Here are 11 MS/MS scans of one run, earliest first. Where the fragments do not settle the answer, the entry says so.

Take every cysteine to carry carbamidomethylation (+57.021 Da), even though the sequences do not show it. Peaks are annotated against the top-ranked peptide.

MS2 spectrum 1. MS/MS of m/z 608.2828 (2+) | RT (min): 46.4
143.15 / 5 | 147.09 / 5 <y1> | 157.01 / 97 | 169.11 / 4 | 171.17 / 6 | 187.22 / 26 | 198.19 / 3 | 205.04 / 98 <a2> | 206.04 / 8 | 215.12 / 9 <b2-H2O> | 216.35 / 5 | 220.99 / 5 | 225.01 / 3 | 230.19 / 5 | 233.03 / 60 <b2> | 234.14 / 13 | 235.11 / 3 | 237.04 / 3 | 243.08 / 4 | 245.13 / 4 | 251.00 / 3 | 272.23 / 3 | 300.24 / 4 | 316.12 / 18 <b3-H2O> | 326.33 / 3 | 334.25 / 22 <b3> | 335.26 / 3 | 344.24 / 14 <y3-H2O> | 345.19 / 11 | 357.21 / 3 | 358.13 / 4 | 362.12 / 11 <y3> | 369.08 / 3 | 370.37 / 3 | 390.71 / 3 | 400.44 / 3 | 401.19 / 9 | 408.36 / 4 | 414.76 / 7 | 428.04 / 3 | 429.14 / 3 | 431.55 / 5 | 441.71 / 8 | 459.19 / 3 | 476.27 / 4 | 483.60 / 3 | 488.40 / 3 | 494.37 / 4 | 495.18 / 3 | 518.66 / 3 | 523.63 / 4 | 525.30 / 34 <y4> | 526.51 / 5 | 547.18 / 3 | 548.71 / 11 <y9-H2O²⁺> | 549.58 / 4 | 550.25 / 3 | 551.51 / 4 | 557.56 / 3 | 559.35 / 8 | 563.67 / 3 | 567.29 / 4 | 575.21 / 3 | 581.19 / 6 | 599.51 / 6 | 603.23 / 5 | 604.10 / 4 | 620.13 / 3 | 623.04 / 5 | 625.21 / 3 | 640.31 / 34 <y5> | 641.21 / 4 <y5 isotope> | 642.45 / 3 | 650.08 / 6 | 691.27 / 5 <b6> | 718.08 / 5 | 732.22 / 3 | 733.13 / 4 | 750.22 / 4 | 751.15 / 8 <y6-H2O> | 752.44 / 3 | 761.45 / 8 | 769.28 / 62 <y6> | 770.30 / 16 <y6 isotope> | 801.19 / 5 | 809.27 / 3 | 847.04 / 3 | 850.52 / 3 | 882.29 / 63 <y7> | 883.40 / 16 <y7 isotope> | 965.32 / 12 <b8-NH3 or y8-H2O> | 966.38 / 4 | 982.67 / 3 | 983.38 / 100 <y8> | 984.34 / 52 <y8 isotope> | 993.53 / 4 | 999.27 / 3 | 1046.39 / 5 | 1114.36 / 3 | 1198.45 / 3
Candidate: TMTLEDYQSK [0.99]
Elemental formula: C51H82N12O20S
Precursor error: +1.8 ppm
Protein match: Lipoprotein (HMPREF0389_00927, D6GQF2)
Protein's organism: Filifactor alocis

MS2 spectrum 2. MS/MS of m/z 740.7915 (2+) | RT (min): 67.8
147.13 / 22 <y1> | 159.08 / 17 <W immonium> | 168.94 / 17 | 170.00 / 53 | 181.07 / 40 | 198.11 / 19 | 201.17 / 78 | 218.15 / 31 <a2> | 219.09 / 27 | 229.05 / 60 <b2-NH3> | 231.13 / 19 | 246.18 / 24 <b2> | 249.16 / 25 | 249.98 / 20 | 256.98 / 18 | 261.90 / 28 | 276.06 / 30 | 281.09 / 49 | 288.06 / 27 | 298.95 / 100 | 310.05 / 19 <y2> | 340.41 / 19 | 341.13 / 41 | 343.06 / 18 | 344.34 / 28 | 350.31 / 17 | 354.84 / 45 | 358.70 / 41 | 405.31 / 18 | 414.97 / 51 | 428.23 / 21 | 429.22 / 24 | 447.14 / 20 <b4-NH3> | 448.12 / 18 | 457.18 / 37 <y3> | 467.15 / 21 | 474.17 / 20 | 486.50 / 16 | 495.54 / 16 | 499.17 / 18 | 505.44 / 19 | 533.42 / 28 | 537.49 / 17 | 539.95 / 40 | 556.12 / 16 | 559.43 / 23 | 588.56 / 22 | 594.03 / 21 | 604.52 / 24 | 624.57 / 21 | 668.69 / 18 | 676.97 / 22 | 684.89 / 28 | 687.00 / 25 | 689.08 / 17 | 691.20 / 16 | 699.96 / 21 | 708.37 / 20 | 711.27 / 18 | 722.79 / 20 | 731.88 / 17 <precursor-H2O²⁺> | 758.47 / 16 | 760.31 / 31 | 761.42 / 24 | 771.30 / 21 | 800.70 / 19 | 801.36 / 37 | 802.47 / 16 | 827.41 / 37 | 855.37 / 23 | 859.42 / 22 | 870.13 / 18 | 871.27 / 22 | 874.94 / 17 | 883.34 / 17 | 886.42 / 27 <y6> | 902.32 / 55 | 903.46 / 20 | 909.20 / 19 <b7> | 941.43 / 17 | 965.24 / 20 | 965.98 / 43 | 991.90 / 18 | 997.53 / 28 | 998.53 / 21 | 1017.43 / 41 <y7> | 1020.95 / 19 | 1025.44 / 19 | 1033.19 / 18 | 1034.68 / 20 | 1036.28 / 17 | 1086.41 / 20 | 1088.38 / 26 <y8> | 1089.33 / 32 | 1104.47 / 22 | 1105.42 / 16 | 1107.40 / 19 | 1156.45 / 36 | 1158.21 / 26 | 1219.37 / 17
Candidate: NMM(ox)AMWQDM(ox)YK [0.30] or NMMAM(ox)WQDM(ox)YK [0.25] or NM(ox)MAMWQDM(ox)YK [0.25] or NMM(ox)AM(ox)WQDMYK [0.10]
Protein match: Poly(3-hydroxyalkanoate) polymerase subunit PhaE (phaE, D6GU10)
Protein's organism: Filifactor alocis

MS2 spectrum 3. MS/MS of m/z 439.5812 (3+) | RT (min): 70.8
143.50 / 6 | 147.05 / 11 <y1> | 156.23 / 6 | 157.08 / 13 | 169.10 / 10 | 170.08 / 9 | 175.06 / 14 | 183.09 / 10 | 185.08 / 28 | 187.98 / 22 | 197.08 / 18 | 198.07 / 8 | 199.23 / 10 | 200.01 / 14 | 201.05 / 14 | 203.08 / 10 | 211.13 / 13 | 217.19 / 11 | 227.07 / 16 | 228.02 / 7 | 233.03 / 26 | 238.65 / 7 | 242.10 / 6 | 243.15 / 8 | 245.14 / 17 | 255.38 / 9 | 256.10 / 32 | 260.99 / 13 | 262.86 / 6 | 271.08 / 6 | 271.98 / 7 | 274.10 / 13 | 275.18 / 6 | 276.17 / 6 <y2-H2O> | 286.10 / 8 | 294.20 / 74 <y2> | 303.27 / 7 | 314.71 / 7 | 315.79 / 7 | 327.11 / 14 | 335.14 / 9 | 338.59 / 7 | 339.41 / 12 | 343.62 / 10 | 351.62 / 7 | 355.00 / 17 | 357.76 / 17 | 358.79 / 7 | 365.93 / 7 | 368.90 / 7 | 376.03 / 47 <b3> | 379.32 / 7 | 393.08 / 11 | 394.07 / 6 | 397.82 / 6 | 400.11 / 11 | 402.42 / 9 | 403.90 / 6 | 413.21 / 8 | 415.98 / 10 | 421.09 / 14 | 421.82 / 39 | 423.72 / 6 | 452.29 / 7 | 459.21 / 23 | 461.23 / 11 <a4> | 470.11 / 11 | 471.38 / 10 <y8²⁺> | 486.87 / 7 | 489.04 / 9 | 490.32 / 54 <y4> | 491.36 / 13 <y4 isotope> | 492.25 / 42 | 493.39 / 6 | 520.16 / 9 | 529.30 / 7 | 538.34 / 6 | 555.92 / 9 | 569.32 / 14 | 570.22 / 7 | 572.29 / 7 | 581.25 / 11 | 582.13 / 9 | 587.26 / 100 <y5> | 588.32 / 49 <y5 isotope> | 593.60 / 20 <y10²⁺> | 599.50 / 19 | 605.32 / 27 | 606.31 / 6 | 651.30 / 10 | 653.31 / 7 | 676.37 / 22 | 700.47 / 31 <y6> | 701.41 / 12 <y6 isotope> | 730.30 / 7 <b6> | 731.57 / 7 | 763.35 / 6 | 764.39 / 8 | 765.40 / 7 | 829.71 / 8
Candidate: MEDLKLPPVFK [0.99]
Elemental formula: C62H101N13O16S
Precursor error: +0.6 ppm
Protein match: Twitching motility protein (HMPREF0389_00425, D6GS69)
Protein's organism: Filifactor alocis

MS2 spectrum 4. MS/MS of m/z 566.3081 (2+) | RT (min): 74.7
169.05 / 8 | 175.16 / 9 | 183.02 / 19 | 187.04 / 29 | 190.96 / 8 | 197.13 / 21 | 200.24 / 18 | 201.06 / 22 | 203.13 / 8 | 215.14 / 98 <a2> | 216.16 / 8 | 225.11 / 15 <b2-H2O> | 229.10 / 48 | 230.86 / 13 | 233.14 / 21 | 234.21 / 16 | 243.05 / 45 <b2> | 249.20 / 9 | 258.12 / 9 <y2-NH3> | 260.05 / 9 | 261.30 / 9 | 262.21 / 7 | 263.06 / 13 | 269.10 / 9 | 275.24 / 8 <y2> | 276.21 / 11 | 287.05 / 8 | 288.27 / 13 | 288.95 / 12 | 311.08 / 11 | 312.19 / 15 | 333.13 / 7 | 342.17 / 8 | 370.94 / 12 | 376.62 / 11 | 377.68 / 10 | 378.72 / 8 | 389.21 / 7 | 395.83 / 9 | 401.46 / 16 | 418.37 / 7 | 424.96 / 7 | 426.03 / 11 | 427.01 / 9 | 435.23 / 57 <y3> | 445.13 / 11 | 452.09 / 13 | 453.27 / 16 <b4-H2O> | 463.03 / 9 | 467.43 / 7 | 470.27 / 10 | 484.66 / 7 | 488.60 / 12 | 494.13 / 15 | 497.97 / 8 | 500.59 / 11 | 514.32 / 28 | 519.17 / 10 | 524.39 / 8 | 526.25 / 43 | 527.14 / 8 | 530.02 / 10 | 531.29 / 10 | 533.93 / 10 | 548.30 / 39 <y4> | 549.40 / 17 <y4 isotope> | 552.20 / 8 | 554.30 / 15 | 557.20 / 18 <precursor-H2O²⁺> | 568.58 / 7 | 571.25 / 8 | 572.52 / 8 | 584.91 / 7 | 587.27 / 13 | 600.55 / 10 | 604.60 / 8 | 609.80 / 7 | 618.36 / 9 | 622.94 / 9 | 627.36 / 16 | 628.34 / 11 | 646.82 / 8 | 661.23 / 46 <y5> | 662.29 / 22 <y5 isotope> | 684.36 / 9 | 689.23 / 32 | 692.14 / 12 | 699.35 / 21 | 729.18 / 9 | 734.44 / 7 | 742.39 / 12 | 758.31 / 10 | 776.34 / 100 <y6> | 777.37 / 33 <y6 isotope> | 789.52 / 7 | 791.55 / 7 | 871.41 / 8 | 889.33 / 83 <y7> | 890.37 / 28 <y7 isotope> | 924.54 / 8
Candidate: EIIDLLCQK [0.99]
Elemental formula: C49H86N12O16S
Precursor error: +1.0 ppm
Protein match: Bifunctional ligase/repressor BirA (birA, D6GRD8)
Protein's organism: Filifactor alocis

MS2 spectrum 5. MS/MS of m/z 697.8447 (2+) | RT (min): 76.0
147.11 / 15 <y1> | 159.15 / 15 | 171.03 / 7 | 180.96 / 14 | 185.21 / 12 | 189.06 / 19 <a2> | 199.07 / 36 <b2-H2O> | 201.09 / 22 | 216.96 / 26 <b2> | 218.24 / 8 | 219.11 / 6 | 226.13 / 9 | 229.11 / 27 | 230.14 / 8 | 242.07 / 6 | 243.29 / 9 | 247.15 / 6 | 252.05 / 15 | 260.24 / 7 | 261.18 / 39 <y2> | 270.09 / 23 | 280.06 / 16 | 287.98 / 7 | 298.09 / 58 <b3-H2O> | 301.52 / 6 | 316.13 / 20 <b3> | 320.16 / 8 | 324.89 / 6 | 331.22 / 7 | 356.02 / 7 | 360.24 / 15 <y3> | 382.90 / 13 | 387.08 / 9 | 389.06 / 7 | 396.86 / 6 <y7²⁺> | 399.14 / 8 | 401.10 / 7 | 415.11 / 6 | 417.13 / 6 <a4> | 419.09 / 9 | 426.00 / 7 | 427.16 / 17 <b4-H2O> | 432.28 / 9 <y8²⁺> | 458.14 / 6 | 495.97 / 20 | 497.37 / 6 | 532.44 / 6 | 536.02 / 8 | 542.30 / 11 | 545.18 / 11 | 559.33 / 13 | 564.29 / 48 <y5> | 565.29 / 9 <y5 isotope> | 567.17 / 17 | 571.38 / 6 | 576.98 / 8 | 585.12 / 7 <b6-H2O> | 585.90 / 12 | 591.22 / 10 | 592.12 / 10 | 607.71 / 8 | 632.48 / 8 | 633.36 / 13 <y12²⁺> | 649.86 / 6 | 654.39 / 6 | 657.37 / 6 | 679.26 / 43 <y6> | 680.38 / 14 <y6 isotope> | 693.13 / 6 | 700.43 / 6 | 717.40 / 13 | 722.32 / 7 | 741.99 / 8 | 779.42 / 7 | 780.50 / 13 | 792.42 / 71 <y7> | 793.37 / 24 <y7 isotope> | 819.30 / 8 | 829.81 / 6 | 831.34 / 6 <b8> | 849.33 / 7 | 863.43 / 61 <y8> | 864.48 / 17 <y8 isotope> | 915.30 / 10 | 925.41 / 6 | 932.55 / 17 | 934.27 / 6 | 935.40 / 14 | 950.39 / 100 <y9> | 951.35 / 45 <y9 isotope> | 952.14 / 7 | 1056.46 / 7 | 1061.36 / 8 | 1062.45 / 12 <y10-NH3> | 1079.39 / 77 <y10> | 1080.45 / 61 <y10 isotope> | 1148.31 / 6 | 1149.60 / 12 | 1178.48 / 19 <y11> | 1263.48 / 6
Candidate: ESVESALDGFVNK [0.99]
Elemental formula: C60H95N15O23
Precursor error: +1.7 ppm
Protein match: Na/Pi-cotransporter II-like protein (HMPREF0389_00283, D6GRS7)
Protein's organism: Filifactor alocis

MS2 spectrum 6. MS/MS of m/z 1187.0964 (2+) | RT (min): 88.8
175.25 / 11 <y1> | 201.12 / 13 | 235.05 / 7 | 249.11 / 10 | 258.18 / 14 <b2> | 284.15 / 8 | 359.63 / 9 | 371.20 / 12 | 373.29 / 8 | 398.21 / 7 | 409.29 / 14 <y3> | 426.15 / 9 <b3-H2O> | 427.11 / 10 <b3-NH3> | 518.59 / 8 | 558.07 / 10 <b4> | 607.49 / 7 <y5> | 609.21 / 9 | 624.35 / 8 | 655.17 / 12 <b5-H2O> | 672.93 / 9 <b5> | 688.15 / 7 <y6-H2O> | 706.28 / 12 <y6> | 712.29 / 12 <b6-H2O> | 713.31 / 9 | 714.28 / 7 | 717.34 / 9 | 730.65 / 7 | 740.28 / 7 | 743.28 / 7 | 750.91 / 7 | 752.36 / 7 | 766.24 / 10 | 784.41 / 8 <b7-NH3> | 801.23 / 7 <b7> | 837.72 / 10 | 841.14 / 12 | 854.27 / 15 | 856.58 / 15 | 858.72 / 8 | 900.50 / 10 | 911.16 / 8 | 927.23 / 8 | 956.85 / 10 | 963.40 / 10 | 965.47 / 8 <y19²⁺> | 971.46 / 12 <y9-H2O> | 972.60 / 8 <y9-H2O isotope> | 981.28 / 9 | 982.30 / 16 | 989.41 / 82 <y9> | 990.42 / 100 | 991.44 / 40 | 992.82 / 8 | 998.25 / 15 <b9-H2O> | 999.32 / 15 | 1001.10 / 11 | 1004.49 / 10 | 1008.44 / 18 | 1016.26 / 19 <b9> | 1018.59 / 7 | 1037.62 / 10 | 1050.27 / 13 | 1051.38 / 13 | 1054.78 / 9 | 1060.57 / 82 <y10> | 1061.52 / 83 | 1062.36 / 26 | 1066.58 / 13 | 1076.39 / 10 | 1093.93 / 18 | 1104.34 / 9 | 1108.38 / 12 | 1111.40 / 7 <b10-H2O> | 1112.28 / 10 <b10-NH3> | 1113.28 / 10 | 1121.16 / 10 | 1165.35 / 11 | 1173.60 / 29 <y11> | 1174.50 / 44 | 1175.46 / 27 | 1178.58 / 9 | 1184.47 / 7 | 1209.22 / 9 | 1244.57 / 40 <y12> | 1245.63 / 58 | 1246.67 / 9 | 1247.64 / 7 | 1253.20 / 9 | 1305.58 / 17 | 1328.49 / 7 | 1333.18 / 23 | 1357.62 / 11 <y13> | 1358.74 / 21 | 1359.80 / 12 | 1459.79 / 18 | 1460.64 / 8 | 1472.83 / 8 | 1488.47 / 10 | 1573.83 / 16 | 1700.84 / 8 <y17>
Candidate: EQWNDGANTLAIAPGEVVVYAR [0.99]
Elemental formula: C105H161N29O34
Precursor error: +0.9 ppm
Protein match: Arginine deiminase (arcA, D6GTZ4)
Protein's organism: Filifactor alocis

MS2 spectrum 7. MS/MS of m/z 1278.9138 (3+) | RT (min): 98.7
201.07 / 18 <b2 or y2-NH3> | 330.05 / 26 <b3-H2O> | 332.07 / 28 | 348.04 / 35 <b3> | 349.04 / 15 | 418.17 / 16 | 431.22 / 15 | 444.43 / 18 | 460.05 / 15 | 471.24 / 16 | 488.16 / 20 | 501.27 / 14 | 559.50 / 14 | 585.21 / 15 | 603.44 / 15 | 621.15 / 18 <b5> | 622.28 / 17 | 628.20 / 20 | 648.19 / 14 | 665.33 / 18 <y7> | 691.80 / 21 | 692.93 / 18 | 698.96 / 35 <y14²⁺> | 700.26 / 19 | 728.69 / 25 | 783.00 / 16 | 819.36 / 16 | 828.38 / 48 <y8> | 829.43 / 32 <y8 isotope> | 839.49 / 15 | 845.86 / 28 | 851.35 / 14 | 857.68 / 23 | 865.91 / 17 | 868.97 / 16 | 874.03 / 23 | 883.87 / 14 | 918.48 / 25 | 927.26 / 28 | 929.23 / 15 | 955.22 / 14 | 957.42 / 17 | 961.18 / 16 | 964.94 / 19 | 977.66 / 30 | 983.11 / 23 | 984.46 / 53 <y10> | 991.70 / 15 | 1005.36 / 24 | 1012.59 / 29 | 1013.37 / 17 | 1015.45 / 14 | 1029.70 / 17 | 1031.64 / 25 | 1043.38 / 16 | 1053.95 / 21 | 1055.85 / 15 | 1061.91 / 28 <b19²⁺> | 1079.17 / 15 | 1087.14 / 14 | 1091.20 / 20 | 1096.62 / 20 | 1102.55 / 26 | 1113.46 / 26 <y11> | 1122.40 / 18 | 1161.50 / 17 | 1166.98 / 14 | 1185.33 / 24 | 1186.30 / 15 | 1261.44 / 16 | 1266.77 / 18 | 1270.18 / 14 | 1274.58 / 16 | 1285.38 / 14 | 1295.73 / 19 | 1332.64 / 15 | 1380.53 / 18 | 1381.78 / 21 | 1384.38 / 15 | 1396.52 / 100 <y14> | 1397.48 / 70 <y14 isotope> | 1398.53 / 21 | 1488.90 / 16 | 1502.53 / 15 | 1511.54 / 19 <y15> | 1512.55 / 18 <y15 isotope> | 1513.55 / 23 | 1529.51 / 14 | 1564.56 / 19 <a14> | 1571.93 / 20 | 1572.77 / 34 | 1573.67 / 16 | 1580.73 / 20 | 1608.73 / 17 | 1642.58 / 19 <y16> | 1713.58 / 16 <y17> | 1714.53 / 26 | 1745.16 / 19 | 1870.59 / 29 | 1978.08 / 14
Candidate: EAM(ox)LCAPATDNRMDLFLGVAMDPDAEGVYTTGTSAK [0.98]
Elemental formula: C161H256N42O58S4
Precursor error: -1.6 ppm
Protein match: Uncharacterized protein (HMPREF0389_00797, D6GQ22)
Protein's organism: Filifactor alocis

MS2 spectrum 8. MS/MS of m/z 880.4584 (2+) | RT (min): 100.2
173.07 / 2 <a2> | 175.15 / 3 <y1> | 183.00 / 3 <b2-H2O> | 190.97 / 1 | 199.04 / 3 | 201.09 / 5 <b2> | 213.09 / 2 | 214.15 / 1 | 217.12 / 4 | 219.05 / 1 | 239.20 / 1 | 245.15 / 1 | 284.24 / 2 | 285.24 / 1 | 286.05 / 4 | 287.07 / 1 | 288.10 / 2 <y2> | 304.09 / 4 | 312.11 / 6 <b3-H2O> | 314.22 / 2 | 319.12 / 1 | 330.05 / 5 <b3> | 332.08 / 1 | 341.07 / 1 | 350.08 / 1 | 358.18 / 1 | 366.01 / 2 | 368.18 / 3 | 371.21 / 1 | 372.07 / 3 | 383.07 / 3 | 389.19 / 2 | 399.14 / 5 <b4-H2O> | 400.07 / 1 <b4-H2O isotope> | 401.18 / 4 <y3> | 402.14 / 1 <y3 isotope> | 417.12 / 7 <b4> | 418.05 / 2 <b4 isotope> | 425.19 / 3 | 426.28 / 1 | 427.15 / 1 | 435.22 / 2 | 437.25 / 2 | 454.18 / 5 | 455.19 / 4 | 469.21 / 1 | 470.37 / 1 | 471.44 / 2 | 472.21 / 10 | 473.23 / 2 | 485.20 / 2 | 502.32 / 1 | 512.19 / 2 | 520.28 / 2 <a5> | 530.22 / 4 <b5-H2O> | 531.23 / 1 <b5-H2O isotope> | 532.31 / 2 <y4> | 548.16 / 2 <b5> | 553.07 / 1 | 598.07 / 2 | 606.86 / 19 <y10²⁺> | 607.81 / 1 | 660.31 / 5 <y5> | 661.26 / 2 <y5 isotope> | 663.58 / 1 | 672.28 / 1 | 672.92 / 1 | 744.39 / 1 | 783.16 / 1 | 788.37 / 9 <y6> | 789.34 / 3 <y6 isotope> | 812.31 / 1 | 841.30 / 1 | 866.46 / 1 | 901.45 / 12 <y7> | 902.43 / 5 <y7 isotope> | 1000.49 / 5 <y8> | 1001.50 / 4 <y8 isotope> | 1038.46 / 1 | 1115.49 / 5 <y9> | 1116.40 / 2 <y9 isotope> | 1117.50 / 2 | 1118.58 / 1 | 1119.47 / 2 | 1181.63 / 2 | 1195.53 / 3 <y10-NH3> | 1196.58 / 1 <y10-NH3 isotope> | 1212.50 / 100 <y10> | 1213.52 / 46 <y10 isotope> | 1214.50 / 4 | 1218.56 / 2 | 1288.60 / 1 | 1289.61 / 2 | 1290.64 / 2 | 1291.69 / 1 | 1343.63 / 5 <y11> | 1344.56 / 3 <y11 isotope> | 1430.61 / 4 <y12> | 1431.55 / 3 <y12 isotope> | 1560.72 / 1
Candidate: LSESMPDVLQQMLLR [0.99]
Elemental formula: C75H130N20O24S2
Precursor error: +0.8 ppm
Protein match: Pyruvate carboxylase (pyc, D6GSB6)
Protein's organism: Filifactor alocis

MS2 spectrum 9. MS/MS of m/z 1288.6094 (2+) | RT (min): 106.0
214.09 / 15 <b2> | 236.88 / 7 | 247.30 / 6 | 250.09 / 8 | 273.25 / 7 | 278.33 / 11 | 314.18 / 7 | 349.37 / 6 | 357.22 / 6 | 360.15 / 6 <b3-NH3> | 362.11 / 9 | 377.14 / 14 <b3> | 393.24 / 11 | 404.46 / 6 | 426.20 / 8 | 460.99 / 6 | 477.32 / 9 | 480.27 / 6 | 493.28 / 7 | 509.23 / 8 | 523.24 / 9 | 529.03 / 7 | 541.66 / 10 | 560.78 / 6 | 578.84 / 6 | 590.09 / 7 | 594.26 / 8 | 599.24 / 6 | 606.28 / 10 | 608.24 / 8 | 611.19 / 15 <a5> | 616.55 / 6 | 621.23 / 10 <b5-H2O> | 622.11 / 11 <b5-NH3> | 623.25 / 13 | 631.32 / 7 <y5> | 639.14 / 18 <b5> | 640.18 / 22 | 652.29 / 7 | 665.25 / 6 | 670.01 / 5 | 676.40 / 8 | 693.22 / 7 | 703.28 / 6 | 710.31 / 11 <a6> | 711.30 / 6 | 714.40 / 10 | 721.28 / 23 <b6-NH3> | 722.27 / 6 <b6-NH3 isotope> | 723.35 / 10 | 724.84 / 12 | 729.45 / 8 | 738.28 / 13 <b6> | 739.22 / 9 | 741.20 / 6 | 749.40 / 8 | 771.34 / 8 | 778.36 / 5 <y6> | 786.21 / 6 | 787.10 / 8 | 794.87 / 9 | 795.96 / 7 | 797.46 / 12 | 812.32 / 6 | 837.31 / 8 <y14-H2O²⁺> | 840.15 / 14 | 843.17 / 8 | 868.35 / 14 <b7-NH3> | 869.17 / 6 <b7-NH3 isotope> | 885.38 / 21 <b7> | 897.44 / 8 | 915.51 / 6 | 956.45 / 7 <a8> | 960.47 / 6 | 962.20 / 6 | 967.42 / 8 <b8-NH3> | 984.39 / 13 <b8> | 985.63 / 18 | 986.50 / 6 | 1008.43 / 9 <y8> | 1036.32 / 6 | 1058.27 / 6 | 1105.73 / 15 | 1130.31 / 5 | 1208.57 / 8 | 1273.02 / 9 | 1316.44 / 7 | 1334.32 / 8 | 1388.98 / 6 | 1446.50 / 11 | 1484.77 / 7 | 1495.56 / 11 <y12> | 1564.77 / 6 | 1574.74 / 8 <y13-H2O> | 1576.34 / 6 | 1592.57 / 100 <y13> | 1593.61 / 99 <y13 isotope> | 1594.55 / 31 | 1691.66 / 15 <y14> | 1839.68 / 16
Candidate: VNYDFVFVPNEDEETFLEEIK [0.99]
Elemental formula: C119H170N24O40
Precursor error: +1.4 ppm
Protein match: 4-phosphoerythronate dehydrogenase (pdxB, D6GQH3)
Protein's organism: Filifactor alocis

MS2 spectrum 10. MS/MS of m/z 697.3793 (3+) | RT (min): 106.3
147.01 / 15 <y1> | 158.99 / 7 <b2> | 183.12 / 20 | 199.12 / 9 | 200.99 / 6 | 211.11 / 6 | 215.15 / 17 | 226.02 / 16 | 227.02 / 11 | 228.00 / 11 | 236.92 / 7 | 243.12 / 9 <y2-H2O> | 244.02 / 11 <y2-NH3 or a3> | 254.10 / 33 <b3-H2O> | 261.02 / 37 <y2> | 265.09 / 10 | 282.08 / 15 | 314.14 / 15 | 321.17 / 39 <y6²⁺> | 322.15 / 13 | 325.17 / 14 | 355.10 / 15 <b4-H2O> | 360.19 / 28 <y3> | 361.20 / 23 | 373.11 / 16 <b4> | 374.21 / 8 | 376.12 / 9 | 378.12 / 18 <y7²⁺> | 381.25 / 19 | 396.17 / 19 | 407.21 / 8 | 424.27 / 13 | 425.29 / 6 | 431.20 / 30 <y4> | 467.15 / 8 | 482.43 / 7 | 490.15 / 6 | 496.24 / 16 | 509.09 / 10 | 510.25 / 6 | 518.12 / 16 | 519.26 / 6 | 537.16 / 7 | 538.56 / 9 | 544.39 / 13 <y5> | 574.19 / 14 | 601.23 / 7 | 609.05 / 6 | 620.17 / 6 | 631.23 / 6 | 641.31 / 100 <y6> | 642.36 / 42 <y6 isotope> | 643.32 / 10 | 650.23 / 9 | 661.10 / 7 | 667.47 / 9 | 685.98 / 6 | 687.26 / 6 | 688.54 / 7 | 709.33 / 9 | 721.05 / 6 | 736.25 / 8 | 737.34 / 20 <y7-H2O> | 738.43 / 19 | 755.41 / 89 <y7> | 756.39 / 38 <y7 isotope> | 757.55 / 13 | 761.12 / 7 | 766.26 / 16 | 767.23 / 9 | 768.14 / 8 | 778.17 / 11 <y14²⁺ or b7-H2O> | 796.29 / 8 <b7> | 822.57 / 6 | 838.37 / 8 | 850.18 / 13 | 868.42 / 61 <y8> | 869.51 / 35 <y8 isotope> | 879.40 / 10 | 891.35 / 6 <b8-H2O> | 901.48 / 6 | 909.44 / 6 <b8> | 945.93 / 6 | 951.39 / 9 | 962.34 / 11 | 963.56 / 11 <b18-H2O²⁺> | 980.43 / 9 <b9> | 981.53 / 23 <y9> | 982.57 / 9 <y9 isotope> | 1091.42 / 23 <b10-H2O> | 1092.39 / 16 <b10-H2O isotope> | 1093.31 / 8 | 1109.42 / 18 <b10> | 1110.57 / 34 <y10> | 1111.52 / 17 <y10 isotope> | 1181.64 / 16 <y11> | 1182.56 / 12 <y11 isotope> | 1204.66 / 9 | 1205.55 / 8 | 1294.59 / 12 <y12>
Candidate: GTLTYMELAEILNPIAVNK [0.99]
Elemental formula: C94H156N22O29S
Precursor error: +1.5 ppm
Protein match: RNA polymerase sigma factor SigA (sigA, D6GS17)
Protein's organism: Filifactor alocis

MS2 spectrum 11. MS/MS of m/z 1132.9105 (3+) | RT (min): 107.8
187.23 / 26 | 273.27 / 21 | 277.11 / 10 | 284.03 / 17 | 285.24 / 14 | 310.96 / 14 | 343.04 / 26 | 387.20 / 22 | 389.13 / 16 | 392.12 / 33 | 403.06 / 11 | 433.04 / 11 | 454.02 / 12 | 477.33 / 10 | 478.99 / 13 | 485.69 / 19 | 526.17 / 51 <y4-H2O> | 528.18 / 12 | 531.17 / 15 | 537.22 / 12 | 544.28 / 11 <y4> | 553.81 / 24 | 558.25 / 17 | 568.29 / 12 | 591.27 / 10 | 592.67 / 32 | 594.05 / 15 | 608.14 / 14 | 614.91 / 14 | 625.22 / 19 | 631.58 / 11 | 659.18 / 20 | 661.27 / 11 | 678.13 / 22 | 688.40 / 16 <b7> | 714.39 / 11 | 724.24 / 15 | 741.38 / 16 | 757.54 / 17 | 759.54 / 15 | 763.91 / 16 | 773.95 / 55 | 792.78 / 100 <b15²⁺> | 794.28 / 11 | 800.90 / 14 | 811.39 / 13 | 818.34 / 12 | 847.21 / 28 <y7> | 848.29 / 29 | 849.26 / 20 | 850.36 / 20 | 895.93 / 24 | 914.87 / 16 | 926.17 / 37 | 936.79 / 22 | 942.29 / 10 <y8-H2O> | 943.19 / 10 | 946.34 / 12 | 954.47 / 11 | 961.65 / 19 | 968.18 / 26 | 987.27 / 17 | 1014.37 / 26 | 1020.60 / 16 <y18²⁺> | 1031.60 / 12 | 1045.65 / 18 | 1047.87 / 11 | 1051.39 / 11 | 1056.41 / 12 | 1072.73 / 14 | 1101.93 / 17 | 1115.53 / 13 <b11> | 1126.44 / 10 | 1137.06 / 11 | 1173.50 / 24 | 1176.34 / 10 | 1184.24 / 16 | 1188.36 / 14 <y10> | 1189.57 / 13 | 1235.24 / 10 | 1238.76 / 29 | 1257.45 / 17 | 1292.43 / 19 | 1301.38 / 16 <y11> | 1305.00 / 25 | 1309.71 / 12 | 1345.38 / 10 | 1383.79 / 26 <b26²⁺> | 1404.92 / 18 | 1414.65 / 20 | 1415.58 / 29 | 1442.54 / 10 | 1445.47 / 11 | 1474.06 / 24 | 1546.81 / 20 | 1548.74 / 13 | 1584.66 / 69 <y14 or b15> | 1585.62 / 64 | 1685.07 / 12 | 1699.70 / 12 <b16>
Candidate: TIAPSAFALNELENIDLPEGLEVIDTSSFYK [0.90]
Elemental formula: C154H238N34O52
Precursor error: +2.1 ppm
Protein match: Cell surface protein (HMPREF0389_01230, D6GSZ3)
Protein's organism: Filifactor alocis

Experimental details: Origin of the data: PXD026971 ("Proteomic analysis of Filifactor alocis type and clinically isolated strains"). Derived from Filifactor alocis. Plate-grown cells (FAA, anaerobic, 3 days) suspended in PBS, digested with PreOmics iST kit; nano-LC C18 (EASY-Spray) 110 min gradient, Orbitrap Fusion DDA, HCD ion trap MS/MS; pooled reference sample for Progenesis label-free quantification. Recorded for this sample: material: cells; medium: fastidious anaerobe agar; time: 3 days; extract: tryptic digest (PreOmics iST). The peptides come from proteins digested with trypsin. Spectra from Orbitrap Fusion, fragmentation method HCD. Fragments were measured at unit resolution, so match them within 0.5 m/z.